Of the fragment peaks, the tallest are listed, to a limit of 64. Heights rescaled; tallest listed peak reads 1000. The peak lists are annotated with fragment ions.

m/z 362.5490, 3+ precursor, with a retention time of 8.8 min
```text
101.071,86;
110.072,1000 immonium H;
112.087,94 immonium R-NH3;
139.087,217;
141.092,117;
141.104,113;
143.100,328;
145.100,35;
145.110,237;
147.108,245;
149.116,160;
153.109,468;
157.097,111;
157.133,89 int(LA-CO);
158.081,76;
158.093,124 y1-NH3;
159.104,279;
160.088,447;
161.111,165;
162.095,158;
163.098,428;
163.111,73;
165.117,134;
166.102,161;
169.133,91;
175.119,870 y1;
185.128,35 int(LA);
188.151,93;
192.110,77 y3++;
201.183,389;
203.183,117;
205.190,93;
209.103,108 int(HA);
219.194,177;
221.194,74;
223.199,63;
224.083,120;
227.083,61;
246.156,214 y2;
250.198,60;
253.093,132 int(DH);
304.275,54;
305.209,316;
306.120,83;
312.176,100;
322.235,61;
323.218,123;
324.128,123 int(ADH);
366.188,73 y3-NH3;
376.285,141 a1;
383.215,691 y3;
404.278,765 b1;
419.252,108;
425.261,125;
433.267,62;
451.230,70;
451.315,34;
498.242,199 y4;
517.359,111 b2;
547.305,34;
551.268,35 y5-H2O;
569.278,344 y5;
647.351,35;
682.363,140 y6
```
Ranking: {"[+304.2054]-VLADHAR": "99%"}
Calculated mass: 1084.6296 Da
Error: -4.1 ppm
Share of listed intensity explained: 45%
Bonds covered: 6 of 6
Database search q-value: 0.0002
Stretches of unproven order: none

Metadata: The specimen is from Acanthochromis polyacanthus. Whole brain proteins from AllPrep flow-through, acetone precipitated, urea lysis, trypsin digestion, Sep-Pak desalting, iTRAQ 8-plex labelling of pooled samples, SCX fractionation into 15 fractions, nanoLC-MS/MS on Q Exactive HF, positive mode, top-10 HCD, three technical replicates. Experimental condition: material: whole brain; time: juvenile, 5 weeks old; extract: protein, tryptic peptides, SCX fractionated; mixed channels: control and elevated CO2 (short-term, long-term, inter-generational) for sensitive and tolerant parental phenotypes. The protease here was trypsin. The experiment used Q Exactive HF as its mass spectrometer.